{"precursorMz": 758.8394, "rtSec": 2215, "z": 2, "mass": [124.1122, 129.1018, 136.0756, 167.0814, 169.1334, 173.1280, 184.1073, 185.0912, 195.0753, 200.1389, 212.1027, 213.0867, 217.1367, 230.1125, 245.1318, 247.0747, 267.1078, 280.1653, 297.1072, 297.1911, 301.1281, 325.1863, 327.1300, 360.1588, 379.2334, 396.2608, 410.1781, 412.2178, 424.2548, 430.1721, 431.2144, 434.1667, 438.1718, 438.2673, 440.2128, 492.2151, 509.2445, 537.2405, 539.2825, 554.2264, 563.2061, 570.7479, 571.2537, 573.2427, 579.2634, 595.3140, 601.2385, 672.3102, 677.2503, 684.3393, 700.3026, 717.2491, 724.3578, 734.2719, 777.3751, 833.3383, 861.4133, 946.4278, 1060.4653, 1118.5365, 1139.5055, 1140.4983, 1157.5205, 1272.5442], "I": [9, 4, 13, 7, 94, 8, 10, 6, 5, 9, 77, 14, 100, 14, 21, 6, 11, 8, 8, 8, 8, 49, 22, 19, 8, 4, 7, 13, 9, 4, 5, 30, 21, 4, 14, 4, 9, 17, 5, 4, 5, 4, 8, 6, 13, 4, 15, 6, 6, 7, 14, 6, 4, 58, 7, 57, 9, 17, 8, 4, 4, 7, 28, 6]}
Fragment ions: 297.1072 (y2+), 434.1667 (y3+), 563.2061 (y4+), 677.2503 (y5+), 734.2719 (y6+), 833.3383 (y7+), 946.4278 (y8+), 1060.4653 (y9+), 1157.5205 (y10+), 579.2634 (y10++), 1272.5442 (y11+), 245.1318 (b2+), 360.1588 (b3+), 571.2537 (b5+), 684.3393 (b6+), 717.2491 (y6-NH3+), 1139.5055 (y10-H2O+), 1140.4983 (y10-NH3+), 570.7479 (y10-NH3++), 554.2264 (b5-NH3+), 217.1367 (a2+), 184.1073 (int PN-CO), 185.0912 (int DP-CO), 212.1027 (int PN), 213.0867 (int DP), 247.0747 (int MD), 267.1078 (int EH), 301.1281 (int HY), 325.1863 (int PNI), 327.1300 (int DPN), 424.2548 (int PNIV), 430.1721 (int EHY), 438.1718 (int GNEH), 440.2128 (int DPNI), 595.3140 (int PNIVGN), 136.0756 (imm. Y)
Sequence: IMDPNIVGNEHYD
Certainty: 99%
Could also be: none
Theoretical neutral mass: 1515.6664 Da
Precursor mass error: -1.4 ppm
Bonds covered: 10 of 12
Source protein: ATP synthase F(1) complex catalytic subunit beta, mitochondrial (Atp5f1b, P56480)
Protein positions: 407-419
Precursor neutral mass: 1515.664 Da

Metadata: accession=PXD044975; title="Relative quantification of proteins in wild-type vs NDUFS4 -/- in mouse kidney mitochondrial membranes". Biological source: Mus musculus. Recorded for this sample: material: kidney mitochondrial membranes; genotype: Ndufs4 knockout (-/-); health: Leigh syndrome model; time: age 4-5 weeks. Proteins were digested with trypsin. Fragmentation: HCD; instrument: Q Exactive HF.